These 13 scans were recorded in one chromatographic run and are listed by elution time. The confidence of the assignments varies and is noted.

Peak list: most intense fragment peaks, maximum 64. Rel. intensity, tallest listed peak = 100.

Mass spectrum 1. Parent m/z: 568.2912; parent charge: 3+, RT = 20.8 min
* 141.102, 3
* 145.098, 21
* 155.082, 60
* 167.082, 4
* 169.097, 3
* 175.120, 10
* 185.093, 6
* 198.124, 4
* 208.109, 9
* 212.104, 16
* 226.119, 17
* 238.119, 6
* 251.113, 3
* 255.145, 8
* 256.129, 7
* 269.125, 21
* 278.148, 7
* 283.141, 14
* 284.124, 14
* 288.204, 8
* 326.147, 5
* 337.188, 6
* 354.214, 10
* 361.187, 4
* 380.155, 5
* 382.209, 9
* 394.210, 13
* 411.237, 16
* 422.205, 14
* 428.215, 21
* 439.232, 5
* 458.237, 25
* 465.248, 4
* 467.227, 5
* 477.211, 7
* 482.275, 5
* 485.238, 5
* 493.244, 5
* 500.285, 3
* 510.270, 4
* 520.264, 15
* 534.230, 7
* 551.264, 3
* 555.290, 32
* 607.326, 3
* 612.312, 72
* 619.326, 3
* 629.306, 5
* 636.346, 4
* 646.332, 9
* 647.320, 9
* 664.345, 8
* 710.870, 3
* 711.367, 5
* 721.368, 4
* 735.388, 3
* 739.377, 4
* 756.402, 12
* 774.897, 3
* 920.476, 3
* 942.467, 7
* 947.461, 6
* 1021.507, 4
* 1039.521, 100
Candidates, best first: not identified

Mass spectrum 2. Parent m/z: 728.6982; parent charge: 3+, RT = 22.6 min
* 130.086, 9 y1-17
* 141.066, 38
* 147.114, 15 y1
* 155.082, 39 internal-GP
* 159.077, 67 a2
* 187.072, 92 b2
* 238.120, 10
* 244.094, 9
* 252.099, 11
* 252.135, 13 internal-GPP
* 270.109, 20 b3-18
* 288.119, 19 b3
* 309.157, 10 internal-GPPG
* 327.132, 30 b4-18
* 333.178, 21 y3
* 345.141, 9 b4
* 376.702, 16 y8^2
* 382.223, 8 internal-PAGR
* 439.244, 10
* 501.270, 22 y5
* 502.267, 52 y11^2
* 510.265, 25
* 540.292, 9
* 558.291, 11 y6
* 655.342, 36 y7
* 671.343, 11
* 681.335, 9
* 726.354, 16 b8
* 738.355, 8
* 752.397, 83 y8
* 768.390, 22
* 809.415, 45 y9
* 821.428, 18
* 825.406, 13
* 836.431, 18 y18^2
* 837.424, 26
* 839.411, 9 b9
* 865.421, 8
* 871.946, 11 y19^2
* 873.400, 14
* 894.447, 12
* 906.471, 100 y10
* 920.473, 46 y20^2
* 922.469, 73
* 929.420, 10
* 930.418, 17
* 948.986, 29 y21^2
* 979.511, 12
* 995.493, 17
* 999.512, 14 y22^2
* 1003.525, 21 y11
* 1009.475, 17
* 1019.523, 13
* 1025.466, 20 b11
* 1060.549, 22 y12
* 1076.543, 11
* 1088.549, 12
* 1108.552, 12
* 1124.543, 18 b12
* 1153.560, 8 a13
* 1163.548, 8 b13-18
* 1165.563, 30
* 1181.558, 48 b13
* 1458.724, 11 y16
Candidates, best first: {"GETGPAGRP[Oxidation]GEVGPPGPPGPAGEK": "moderate, 75%"}

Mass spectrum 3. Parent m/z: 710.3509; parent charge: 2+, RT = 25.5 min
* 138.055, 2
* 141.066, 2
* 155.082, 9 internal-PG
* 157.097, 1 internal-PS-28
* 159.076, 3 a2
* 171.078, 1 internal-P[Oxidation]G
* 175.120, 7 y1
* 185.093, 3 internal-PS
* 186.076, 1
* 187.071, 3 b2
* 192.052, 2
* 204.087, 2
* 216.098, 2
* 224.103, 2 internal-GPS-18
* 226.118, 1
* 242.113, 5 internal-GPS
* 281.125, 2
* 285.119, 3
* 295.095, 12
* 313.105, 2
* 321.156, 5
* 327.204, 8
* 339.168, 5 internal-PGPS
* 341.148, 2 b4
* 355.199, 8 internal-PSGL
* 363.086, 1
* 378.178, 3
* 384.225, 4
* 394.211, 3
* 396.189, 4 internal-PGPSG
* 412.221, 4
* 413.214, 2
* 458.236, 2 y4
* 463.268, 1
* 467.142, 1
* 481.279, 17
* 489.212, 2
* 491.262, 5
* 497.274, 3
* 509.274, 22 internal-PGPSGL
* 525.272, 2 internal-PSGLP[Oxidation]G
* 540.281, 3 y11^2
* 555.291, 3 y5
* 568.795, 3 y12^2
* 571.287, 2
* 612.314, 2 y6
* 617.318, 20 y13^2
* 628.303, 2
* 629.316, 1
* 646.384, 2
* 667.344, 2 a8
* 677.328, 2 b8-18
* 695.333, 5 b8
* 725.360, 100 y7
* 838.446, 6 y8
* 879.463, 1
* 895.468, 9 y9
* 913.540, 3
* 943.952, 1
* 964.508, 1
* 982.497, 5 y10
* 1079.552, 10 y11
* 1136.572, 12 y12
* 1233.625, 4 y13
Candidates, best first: {"GEPGPSGLP[Oxidation]GPPGER": "moderate, 70%"}

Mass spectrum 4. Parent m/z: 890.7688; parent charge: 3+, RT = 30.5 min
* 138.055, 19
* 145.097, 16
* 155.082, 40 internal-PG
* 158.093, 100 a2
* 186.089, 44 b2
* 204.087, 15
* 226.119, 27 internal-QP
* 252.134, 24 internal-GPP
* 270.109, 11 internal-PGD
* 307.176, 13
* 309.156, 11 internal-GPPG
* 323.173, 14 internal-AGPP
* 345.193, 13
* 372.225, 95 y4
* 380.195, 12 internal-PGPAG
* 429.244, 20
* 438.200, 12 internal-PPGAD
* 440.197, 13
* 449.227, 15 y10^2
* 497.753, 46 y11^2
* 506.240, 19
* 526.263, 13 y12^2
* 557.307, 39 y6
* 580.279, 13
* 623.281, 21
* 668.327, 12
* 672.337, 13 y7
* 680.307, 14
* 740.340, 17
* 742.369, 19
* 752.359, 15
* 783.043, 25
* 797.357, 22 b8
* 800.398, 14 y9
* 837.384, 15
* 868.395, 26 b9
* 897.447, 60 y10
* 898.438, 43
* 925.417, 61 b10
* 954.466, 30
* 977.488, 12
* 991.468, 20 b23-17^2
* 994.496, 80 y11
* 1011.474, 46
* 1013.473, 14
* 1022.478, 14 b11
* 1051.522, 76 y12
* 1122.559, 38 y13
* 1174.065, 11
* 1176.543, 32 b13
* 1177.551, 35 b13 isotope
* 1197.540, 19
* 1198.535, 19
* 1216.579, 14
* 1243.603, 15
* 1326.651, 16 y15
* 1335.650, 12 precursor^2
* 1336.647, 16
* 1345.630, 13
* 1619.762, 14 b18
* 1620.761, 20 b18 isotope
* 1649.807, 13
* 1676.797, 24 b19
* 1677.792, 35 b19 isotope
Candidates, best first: {"[Carbamidomethyl]-GAPGDRGEAGPPGPAGFAGPPGADGQPGAK": "very weak, 30%", "GAPGDRGE[Carbamidomethyl]AGPPGPAGFAGPPGADGQPGAK": "very weak, 10%", "GAPGD[Carbamidomethyl]RGEAGPPGPAGFAGPPGADGQPGAK": "very weak, 5%"}
These differ only in where the modification sits.

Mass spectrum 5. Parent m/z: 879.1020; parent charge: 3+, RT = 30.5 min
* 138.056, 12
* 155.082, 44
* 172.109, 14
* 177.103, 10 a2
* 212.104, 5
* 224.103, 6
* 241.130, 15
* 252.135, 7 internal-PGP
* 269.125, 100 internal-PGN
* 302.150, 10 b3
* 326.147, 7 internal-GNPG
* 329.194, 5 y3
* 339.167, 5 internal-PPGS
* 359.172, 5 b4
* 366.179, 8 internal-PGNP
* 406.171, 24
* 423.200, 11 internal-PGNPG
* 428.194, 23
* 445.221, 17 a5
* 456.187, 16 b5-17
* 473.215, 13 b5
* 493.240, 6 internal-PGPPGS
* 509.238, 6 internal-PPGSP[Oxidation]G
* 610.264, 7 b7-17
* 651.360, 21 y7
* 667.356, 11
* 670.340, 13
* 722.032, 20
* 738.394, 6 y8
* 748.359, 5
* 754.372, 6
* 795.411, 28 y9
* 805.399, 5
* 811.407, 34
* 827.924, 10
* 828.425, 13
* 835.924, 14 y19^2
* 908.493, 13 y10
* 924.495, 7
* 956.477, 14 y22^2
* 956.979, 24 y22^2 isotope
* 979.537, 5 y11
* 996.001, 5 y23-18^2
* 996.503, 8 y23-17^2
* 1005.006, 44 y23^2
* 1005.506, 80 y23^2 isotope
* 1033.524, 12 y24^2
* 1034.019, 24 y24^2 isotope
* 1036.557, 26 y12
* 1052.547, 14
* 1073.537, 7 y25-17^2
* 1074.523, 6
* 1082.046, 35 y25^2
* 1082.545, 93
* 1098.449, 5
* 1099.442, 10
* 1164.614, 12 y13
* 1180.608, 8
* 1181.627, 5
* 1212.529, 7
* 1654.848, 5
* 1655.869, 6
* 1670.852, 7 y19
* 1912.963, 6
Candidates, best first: {"GFPGNPGPPGSP[Oxidation]GAAGHQGAIGSPGPAGPR": "very weak, 35%", "GFPGNPGPP[Oxidation]GSPGAAGHQGAIGSPGPAGPR": "very weak, 30%"}
These differ only in where the modification sits.

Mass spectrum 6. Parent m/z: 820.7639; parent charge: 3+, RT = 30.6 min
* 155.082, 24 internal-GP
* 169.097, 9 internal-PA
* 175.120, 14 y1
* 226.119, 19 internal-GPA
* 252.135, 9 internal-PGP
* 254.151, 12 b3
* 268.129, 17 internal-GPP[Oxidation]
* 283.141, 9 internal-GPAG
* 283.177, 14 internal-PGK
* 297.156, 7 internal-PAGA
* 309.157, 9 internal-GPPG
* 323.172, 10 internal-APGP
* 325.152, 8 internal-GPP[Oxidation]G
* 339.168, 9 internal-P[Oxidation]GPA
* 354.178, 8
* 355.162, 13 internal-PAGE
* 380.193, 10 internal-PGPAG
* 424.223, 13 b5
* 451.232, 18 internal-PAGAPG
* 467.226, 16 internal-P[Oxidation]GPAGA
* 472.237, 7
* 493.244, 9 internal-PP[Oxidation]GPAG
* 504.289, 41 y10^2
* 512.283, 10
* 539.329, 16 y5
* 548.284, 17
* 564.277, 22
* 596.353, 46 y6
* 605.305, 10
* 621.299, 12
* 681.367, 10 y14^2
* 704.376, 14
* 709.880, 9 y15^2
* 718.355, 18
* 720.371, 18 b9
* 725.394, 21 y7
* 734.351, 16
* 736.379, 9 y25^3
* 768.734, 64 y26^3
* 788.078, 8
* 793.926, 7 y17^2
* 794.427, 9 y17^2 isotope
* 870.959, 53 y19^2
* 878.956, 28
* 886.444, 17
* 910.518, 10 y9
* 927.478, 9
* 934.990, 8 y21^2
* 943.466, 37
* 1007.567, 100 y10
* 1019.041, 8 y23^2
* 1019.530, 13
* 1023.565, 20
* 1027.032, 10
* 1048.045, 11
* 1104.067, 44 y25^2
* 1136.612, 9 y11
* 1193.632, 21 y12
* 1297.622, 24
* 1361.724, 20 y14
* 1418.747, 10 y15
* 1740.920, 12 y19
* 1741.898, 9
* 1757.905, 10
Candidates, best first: {"VGPP[Oxidation]GPAGAPGPAGPAGEPGKEGPPGLR": "moderate, 70%"}

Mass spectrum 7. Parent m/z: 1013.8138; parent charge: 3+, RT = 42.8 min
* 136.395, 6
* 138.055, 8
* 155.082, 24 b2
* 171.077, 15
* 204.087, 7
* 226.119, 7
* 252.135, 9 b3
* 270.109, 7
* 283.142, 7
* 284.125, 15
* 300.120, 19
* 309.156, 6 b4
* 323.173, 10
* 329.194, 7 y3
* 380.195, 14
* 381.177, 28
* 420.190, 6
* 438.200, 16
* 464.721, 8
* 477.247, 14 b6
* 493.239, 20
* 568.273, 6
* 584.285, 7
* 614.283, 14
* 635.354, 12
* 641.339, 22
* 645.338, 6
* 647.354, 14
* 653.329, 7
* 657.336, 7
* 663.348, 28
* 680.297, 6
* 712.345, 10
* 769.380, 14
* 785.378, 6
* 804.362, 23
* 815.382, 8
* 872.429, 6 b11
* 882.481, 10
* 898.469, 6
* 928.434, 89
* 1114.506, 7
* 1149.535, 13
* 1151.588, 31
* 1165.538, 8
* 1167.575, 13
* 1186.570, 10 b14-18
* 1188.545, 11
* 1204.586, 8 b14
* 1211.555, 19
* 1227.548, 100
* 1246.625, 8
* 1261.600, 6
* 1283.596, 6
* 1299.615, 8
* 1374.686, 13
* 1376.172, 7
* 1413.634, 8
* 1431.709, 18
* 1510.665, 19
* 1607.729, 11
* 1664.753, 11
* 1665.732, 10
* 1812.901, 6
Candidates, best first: {"GPPGPAGAP[Oxidation]GPQGFQGNPGEPGEP[Oxidation]GVSGPMGPR": "very weak, 10%", "GPPGPAGAP[Oxidation]GPQGFQGNPGEP[Oxidation]GEPGVSGPMGPR": "very weak, 10%", "GPPGPAGAP[Oxidation]GPQGFQGNP[Oxidation]GEPGEPGVSGPMGPR": "very weak, 10%"}
These differ only in where the modification sits.

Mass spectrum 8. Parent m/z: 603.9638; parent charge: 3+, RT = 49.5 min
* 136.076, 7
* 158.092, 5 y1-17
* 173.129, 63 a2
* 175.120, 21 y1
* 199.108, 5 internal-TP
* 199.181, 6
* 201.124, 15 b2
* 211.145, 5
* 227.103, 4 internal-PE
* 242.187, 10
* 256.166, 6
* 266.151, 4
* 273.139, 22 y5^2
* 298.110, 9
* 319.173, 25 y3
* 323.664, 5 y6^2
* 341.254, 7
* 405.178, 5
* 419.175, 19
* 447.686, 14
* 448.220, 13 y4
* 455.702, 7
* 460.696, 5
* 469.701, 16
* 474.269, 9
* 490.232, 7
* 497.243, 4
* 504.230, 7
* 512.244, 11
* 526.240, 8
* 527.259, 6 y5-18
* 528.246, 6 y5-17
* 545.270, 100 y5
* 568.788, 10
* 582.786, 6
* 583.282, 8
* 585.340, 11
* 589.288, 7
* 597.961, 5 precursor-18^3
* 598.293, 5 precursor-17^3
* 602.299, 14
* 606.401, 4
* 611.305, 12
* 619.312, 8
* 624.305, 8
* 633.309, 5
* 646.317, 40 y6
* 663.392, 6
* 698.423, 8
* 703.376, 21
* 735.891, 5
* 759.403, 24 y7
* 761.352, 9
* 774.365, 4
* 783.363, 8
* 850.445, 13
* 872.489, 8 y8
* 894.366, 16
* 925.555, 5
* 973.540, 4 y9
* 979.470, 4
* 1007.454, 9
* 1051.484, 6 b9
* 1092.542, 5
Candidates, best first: {"SLNNQIETLLTPEGSR and a calcium ion in place of two protons (+37.947 Da), position not fixed by the fragments": "strong, 90%"}
From protein: Collagen alpha-2(I) chain (Col1a2, Q01149)

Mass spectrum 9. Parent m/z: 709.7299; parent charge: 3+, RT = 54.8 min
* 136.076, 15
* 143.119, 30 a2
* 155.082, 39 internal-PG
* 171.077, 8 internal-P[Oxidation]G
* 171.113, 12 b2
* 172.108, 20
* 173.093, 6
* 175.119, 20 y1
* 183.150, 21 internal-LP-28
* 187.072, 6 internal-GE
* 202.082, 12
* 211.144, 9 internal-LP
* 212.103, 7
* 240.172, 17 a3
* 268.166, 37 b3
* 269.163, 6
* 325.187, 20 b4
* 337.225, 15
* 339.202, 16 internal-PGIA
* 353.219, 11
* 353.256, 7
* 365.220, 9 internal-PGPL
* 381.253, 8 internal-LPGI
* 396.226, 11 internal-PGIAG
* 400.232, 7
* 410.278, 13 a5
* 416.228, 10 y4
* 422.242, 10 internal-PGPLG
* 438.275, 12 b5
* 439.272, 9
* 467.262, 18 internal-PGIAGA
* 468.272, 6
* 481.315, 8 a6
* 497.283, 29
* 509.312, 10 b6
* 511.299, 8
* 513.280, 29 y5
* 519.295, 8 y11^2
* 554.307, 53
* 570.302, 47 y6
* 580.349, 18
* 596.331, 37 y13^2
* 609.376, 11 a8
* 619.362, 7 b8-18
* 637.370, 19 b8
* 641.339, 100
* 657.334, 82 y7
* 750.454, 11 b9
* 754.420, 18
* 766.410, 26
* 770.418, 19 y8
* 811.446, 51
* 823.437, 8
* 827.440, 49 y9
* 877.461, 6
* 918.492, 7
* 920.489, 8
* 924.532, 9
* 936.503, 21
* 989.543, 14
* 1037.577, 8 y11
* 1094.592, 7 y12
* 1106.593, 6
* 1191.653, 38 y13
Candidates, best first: {"GLPGIAGALGEPGPLGISGPP[Oxidation]GAR": "weak, 40%", "GLPGIAGALGEPGP[Oxidation]LGISGPPGAR": "very weak, 15%", "GLPGIAGALGEP[Oxidation]GPLGISGPPGAR": "very weak, 15%"}
These differ only in where the modification sits.

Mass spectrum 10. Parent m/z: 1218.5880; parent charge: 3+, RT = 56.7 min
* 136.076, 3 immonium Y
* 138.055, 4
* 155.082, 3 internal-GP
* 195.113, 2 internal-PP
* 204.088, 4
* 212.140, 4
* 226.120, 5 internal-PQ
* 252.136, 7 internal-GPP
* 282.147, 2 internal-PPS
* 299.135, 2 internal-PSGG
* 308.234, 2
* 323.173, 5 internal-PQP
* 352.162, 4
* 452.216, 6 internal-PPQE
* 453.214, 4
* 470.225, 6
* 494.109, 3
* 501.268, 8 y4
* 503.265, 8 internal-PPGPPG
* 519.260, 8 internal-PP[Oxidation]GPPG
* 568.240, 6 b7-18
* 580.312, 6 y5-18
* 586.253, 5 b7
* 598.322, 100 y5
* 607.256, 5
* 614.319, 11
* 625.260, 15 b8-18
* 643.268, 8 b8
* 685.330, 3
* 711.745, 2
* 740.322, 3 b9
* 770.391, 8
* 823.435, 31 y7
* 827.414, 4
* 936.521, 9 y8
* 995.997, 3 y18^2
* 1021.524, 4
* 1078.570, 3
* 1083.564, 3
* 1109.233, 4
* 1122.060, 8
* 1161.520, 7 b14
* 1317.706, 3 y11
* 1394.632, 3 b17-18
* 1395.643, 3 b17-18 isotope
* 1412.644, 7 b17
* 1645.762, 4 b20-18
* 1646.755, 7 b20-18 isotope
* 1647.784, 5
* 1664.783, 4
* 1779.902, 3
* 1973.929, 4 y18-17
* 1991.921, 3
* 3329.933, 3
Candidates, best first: {"TGDSGPAGPP[Oxidation]GPPGPPGPPGPPSGGYDFSFLPQPPQEK": "very weak, 20%", "TGDSGPAGPPGPP[Oxidation]GPPGPPGPPSGGYDFSFLPQPPQEK": "very weak, 15%"}
These differ only in where the modification sits.

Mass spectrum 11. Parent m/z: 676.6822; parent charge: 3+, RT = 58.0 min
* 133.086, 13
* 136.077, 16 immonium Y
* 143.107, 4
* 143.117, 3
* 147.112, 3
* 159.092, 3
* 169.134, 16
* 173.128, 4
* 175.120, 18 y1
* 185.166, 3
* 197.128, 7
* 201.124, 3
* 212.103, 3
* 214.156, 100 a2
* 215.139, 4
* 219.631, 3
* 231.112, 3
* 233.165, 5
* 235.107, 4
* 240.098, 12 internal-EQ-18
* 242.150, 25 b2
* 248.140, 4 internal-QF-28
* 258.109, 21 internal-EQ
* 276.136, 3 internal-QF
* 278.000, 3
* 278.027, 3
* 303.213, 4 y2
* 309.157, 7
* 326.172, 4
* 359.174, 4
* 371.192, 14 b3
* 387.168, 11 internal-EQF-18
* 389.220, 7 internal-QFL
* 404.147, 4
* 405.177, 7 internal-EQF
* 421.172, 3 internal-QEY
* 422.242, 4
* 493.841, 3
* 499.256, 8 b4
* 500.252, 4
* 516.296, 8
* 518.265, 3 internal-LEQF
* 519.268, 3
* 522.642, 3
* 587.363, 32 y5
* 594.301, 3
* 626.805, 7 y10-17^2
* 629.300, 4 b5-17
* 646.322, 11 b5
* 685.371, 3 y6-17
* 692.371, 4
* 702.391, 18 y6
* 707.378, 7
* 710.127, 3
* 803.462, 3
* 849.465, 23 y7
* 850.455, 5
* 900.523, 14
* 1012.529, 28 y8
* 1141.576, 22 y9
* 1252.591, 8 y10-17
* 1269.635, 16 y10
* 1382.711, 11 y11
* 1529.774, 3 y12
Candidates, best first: {"[Carbamidomethyl]-ALEQFLQEYFDGNLKR": "moderate, 70%"}

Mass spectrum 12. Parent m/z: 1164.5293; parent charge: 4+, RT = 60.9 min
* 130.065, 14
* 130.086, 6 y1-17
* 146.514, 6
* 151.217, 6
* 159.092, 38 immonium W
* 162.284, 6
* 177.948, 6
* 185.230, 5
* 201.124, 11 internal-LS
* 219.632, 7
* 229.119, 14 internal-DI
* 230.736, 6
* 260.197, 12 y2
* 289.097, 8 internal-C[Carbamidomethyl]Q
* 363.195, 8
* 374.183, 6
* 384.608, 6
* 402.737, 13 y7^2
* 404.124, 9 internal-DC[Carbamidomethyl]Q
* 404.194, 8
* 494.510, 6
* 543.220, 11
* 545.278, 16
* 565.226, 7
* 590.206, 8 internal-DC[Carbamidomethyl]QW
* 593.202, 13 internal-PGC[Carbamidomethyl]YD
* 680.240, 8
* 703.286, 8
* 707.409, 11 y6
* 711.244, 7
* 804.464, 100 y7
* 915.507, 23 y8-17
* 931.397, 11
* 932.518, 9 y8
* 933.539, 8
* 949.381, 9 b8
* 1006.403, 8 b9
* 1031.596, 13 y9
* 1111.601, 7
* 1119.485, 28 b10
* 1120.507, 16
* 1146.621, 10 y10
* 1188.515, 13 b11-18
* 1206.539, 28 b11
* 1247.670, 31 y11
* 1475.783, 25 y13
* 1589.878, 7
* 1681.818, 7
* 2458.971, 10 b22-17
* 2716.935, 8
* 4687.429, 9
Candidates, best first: {"YAC[Carbamidomethyl]TSHTQGLSPGC[Carbamidomethyl]YDTYNADIDC[Carbamidomethyl]QWIDITDVQPGNYILK at M+2": "moderate, 80%", "YAC[Carbamidomethyl]TSHTQGLSPGC[Carbamidomethyl]YDTYN[Deamidated]ADIDC[Carbamidomethyl]QWIDITDVQPGNYILK at M+1": "very weak, 5%"}
Deamidation and a 13C precursor both add about 1 Da.
From protein: Lysyl oxidase homolog 1 (Loxl1, P97873)

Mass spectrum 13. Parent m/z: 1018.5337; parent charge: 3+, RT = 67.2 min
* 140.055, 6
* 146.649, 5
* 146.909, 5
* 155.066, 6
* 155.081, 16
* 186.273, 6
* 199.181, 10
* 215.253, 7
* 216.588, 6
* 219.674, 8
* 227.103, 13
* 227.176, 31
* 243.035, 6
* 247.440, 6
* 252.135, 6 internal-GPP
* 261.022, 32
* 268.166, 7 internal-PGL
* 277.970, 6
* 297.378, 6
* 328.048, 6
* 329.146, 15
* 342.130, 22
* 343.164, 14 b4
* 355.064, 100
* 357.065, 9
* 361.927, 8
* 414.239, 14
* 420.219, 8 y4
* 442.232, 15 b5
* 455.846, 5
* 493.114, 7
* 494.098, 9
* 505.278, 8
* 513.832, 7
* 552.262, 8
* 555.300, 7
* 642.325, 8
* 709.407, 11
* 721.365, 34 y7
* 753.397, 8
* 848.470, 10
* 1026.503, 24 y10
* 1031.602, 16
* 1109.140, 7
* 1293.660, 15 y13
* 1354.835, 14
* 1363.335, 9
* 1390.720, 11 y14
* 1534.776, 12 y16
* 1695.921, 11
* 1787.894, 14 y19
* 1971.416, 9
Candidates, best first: {"GDIGVPGTPGLPGFPGVSGPPGITGFPGFTGSR at M+1": "strong, 90%"}
Molecular formula: C140H210N36O41; Calculated monoisotopic mass: 3051.5454 Da; Bond coverage: 9 of 32; From protein: Collagen alpha-2(IV) chain (Col4a2, P08122)

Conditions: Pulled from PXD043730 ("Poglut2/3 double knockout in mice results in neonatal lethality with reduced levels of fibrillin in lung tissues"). The sample under study is from Mus musculus. The protease used was trypsin. The instrument was Q Exactive, and the fragmentation method was HCD.